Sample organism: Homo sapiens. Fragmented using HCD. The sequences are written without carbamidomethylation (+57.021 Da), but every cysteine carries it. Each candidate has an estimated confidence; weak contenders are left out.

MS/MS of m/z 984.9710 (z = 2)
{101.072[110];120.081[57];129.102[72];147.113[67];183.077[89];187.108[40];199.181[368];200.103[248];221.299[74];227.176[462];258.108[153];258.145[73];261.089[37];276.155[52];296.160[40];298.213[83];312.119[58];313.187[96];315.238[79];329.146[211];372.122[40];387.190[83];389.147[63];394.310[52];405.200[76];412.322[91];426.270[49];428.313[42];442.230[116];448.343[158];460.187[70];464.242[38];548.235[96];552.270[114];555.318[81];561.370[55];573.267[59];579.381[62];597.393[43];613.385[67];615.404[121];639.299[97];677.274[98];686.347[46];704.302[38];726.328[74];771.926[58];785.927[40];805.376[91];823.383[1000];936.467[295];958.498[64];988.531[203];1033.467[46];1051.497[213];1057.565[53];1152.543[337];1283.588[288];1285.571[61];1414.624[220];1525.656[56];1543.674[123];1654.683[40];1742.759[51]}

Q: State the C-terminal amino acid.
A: Lysine (K)

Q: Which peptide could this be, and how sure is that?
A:
* ILAQEMMTDLPSSFEEK, probability 99%

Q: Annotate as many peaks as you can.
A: Q immonium at 101.072 | F immonium at 120.081 | y1-18 at 129.102 | y1 at 147.113 | a2 at 199.181 | internal AQ at 200.103 | b2 at 227.176 | internal QE at 258.108 | y2-18 at 258.145 | internal EM at 261.089 | y2 at 276.155 | b3 at 298.213 | internal LAQ at 313.187 | internal AQE at 329.146 | y3-18 at 387.190 | internal QEM at 389.147 | y3 at 405.200 | b4 at 426.270 | internal LAQE at 442.230 | internal AQEM at 460.187 | internal PSSFE at 548.235 | y4 at 552.270 | b5 at 555.318 | y5 at 639.299 | internal PSSFEE at 677.274 | b6 at 686.347 | y6 at 726.328 | y7-18 at 805.376 | y7 at 823.383 | y8 at 936.467 | b9 at 1033.467 | y9 at 1051.497 | y10 at 1152.543 | y11 at 1283.588 | y12 at 1414.624 | y13-18 at 1525.656 | y13 at 1543.674 | y14-17 at 1654.683 | y15 at 1742.759